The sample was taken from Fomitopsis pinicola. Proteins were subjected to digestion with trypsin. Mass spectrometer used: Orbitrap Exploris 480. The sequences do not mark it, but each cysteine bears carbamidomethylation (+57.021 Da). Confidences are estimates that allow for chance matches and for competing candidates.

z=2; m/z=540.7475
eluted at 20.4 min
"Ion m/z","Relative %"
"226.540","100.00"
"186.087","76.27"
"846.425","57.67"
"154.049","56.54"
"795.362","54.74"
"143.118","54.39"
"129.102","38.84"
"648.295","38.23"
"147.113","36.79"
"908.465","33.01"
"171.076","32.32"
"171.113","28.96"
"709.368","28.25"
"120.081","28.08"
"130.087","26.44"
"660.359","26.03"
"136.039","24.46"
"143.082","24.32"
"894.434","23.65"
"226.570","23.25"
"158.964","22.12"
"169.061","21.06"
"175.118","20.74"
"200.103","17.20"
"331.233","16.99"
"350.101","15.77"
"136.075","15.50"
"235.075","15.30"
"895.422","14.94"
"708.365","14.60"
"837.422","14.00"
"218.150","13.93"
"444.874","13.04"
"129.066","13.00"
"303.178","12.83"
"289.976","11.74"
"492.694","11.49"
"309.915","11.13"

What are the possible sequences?
#1 SM[Oxidation]DAAEELAK	99%

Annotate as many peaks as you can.
147.113 [y1]; 218.150 [y2]; 331.233 [y3]; 660.359 [y6]; 846.425 [y8]; 235.075 [b2]; 350.101 [b3]; 129.102 [y1-H2O]; 130.087 [y1-NH3]; 171.076 [b2-CH4SO]

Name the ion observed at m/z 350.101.
The ion b3 gives the peak at m/z 350.101; it corresponds to the first 3 residues (SMD), charge 1+.

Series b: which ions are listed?
b2 and b3.